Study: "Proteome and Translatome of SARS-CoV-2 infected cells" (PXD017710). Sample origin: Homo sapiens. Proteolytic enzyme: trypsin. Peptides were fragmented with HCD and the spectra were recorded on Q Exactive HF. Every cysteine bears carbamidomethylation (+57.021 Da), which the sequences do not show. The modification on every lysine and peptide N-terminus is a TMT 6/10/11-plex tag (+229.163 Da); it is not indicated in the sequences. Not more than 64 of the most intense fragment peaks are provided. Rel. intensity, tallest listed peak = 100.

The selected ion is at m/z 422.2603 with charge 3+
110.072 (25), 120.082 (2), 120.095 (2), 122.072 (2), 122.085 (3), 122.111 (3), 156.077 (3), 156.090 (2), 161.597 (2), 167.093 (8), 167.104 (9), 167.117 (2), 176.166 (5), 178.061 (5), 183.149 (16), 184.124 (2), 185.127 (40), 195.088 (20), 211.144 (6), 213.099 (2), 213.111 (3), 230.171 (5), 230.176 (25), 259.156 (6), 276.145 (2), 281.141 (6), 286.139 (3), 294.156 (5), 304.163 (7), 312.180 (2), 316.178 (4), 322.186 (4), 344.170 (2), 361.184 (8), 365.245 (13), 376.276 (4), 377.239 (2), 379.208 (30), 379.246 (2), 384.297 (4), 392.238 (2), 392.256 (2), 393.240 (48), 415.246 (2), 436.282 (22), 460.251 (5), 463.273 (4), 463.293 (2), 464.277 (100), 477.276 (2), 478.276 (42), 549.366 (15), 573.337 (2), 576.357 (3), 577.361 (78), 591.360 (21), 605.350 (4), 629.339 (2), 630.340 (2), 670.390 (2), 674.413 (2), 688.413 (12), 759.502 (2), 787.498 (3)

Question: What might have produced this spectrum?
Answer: {"HLPPLVGRF": "85%"}

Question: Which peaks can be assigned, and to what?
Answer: 322.186 y2, 161.597 y2²⁺, 379.208 y3, 478.276 y4, 591.360 y5, 688.413 y6, 393.240 y7²⁺, 577.361 b3, 674.413 b4, 787.498 b5, 463.293 b7-H2O²⁺, 549.366 a3, 759.502 a5, 183.149 int(LP-CO), 211.144 int(LP), 110.072 H immonium, 120.082 F immonium, 230.171 cleaved tag